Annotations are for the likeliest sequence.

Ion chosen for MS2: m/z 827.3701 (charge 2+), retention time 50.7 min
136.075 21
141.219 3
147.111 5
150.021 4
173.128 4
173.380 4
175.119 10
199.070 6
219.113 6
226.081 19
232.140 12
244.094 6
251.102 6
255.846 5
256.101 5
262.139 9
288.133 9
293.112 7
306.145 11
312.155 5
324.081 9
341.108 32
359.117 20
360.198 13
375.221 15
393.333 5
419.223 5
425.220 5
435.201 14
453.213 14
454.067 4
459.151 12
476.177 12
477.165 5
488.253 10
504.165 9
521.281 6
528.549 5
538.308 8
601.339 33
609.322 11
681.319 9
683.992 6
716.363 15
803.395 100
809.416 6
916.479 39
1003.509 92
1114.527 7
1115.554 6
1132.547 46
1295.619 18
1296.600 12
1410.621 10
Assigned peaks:
y1+ +R: 175.12
y2+ +G: 232.14
y3+ +Q: 360.20
y4+ +Q: 488.25
y5+ +L: 601.34
y6+ +D: 716.36
y7+ +S: 803.40
y8+ +I: 916.48
y9+ +S: 1003.51
y10+ +E: 1132.55
y11+ +Y: 1295.62
y12+ +D: 1410.62
b2+ +EN: 244.09
b3+ +D: 359.12
y10-H2O+: 1114.53
b2-H2O+: 226.08
b3-H2O+: 341.11
b4-H2O+: 504.17
int(YE): 293.11
imm Y: 136.08
Proposed peptide: ENDYESISDLQQGR
ID confidence: 99%
Formula: C67H104N20O29
Theoretical neutral mass: 1652.7278 Da
Bonds covered: 12 of 13
From protein: Phosphoprotein associated with glycosphingolipid-enriched microdomains 1 (PAG1, Q9NWQ8)
Position in protein: 414-427
Order not shown by the fragments: E1-N2

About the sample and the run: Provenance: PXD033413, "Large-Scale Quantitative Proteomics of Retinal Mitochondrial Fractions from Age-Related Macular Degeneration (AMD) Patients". Sample organism: Homo sapiens. Experimental condition: material: retinal pigment epithelium, organelle-enriched fraction; clinical group: early AMD (Minnesota Grading System stage 2). The peptides come from proteins digested with trypsin. Tandem mass spectra were obtained on Orbitrap Fusion Lumos.